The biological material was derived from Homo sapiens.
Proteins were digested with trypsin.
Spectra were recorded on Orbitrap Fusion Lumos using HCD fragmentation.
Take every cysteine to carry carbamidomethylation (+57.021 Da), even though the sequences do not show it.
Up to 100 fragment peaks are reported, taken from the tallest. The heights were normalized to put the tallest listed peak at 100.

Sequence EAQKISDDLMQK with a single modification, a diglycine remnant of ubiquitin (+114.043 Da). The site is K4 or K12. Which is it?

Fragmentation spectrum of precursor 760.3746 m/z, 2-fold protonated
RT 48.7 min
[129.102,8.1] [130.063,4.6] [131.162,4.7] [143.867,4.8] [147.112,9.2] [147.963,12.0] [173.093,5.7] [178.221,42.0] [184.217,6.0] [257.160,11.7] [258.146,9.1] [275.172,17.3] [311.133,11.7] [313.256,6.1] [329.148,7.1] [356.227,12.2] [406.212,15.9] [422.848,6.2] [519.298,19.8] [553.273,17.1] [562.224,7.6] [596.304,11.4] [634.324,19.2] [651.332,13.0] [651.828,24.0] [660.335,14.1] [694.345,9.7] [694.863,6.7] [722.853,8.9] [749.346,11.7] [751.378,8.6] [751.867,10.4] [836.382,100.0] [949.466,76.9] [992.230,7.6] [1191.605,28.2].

When tested against y4 at 519.298, y7 at 836.382 and y8 at 949.466, the placement at K4 holds and the placement at K12 does not. So it is K4: EAQK(+114.04)ISDDLMQK.

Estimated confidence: almost certain
Labelled peaks: 836.382 -> y7 | 949.466 -> y8 | 1191.605 -> y9 | 651.828 -> y10-17(2+) | 519.298 -> y4 | 634.324 -> y5 | 275.172 -> y2 | 553.273 -> b4-18 | 406.212 -> y3 | 660.335 -> y10(2+) | 651.332 -> y10-18(2+) | 356.227 -> internal-K(+114.04)I | 257.160 -> y2-18 | 311.133 -> b3-18 | 749.346 -> y6 | 596.304 -> y9(2+) | 751.867 -> p-17(2+) | 147.112 -> y1 | 258.146 -> y2-17 | 751.378 -> p-18(2+) | 129.102 -> y1-18 | 329.148 -> b3 | 173.093 -> a2